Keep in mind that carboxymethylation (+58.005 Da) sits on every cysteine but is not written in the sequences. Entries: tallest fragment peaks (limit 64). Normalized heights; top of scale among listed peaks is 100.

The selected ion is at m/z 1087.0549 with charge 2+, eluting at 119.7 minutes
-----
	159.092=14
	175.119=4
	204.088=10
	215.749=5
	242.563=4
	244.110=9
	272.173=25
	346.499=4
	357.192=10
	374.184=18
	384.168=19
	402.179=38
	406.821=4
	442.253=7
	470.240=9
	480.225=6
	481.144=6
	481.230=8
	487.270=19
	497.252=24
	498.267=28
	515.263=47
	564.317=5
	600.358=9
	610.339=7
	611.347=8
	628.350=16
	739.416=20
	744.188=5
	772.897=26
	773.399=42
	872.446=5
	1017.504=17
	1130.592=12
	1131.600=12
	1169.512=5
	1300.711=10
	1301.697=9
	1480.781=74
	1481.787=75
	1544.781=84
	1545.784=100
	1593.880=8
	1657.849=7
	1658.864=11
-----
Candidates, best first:
  SAGWIIPM(ox)GLLYDQLPEPR isolated at M+1, probable
Mods: oxidation on M8
Chemical formula: C100H154N24O28S
Calculated monoisotopic mass: 2171.1085 Da
Explained intensity: 89%
Order taken from the database: S1-W4, P7-M8, G9-L10, Y12-D13, P16-E17
Marked peaks:
-----
	159.092=14 <imm. W>
	175.119=4 <y1>
	204.088=10 <unassigned>
	215.749=5 <unassigned>
	242.563=4 <unassigned>
	244.110=9 <int GW>
	272.173=25 <y2>
	346.499=4 <unassigned>
	357.192=10 <int GWI>
	374.184=18 <a4>
	384.168=19 <b4-H2O>
	402.179=38 <b4>
	406.821=4 <unassigned>
	442.253=7 <unassigned>
	470.240=9 <unassigned>
	480.225=6 <unassigned>
	481.144=6 <unassigned>
	481.230=8 <unassigned>
	487.270=19 <a5>
	497.252=24 <b5-H2O>
	498.267=28 <y4>
	515.263=47 <b5>
	564.317=5 <unassigned>
	600.358=9 <unassigned>
	610.339=7 <b6-H2O>
	611.347=8 <y5>
	628.350=16 <b6>
	739.416=20 <y6>
	744.188=5 <unassigned>
	772.897=26 <y13++>
	773.399=42 <y13++ isotope>
	872.446=5 <b8>
	1017.504=17 <y8>
	1130.592=12 <y9>
	1131.600=12 <y9 isotope>
	1169.512=5 <unassigned>
	1300.711=10 <y11>
	1301.697=9 <unassigned>
	1480.781=74 <y13-CH4SO>
	1481.787=75 <y13-CH4SO isotope>
	1544.781=84 <y13>
	1545.784=100 <y13 isotope>
	1593.880=8 <y14-CH4SO>
	1657.849=7 <y14>
	1658.864=11 <y14 isotope>
-----

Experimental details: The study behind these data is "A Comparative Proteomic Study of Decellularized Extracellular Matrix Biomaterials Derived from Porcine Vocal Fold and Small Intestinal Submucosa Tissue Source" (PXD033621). The sample was obtained from Sus scrofa. Vocal fold dECM made by NaCl lysis, nuclease and isopropanol washes, then cryomilling. Lysates run as a single stacking gel band, reduced with DTT, alkylated with iodoacetic acid, trypsin digested. Nano-LC C18 3 h gradient, Orbitrap Fusion, HCD top speed. Protease used: trypsin. Spectrometer: Orbitrap Fusion.